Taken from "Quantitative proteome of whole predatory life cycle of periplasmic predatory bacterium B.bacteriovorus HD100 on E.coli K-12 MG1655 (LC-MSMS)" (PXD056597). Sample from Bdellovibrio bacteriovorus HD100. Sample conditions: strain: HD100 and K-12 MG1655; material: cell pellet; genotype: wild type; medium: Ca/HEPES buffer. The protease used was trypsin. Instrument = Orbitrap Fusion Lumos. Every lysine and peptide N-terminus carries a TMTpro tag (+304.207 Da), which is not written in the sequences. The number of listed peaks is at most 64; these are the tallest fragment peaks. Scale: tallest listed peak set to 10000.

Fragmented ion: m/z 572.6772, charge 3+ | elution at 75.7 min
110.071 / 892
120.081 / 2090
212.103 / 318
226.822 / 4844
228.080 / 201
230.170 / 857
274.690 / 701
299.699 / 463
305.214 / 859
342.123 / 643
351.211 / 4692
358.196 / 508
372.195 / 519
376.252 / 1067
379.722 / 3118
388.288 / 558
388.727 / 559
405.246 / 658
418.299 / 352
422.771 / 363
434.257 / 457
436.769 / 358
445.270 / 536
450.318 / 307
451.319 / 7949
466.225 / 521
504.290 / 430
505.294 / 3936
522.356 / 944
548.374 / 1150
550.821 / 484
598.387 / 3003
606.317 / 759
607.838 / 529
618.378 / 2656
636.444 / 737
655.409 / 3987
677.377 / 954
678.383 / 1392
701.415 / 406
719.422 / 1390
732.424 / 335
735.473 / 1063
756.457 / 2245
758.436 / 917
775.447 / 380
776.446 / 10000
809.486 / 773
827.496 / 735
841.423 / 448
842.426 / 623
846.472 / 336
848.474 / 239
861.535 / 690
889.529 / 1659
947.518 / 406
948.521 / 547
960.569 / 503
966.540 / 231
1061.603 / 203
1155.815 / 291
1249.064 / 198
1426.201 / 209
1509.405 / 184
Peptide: AEITGLATGFK
P(correct): 99%
Molecular formula: C66[13C]14H132N14[15N]4O22
Calculated mass: 1715.0115 Da
Precursor mass error: -1.0 ppm
Cleavages seen: 10 of 10
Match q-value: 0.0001
Order not shown by the fragments: none
Peaks accounted for:
m/z 120.081: Imm-F
m/z 299.699: y2(2+)
m/z 305.214: tag ion
m/z 376.252: b1
m/z 405.246: y5-18(2+)
m/z 451.319: y1
m/z 505.294: b2
m/z 598.387: y2
m/z 618.378: b3
m/z 655.409: y3
m/z 701.415: b4-18
m/z 719.422: b4
m/z 756.457: y4
m/z 758.436: b5-18
m/z 776.446: b5
m/z 809.486: y5-18
m/z 827.496: y5
m/z 861.535: a6
m/z 889.529: b6
m/z 960.569: b7